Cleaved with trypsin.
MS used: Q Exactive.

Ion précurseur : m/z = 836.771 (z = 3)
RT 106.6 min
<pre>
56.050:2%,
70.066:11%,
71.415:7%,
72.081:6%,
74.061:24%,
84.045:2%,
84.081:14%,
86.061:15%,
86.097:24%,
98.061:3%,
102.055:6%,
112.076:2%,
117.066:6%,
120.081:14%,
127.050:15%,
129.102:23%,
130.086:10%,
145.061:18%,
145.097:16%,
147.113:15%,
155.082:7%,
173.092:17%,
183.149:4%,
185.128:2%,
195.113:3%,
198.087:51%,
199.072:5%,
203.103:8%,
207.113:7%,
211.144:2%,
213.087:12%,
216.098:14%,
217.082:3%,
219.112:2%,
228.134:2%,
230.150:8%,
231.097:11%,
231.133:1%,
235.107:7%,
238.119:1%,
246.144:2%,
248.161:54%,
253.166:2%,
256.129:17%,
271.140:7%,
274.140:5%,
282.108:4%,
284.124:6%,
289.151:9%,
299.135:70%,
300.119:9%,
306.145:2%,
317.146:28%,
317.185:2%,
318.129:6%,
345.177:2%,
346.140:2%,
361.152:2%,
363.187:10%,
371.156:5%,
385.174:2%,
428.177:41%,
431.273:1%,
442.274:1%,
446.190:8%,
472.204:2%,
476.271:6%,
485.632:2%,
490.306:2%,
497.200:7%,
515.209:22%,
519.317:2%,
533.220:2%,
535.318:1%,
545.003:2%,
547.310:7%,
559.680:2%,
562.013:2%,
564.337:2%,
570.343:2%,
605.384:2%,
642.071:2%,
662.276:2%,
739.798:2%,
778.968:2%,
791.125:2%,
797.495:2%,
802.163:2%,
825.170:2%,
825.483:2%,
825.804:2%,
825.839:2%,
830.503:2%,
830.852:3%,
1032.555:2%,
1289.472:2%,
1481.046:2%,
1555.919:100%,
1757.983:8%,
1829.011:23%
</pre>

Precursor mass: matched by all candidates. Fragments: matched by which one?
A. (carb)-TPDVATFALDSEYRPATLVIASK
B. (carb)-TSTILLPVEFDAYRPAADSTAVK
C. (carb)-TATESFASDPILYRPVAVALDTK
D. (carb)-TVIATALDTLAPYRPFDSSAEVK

The peptide is (carb)-TATESFASDPILYRPVAVALDTK (C).

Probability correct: 90%
Fragment matches:
ion	m/z
y1	147.113
y1^2	74.061
y2	248.161
y3	363.187
y4	476.271
y5	547.310
y10^2	535.318
y14	1555.919
y16	1757.983
y17	1829.011
b1	145.061
b2	216.098
b3	317.146
b4	446.190
b5	533.220
y1-H2O	129.102
y1-NH3	130.086
y2-H2O	230.150
y2-NH3	231.133
y3-H2O	345.177
y3-H2O^2	173.092
b2-H2O	198.087
b3-H2O	299.135
b4-H2O	428.177
b5-H2O	515.209
b6-H2O	662.276
a1	117.066
a3	289.151
internal PI-CO	183.149
internal AL	185.128
internal ES-H2O	199.072
internal TE-CO	203.103
internal SF-CO	207.113
internal PI	211.144
internal DP	213.087
internal ES	217.082
internal FA	219.112
internal TE	231.097
internal SF	235.107
internal SDP-H2O	282.108
internal SDP	300.119
internal SFA	306.145
internal TES	318.129
internal ASDP	371.156
imm. P	70.066
imm. V	72.081
imm. E-H2O	84.045
imm. K-NH3	84.081
imm. L/I	86.097
imm. E	102.055
imm. F	120.081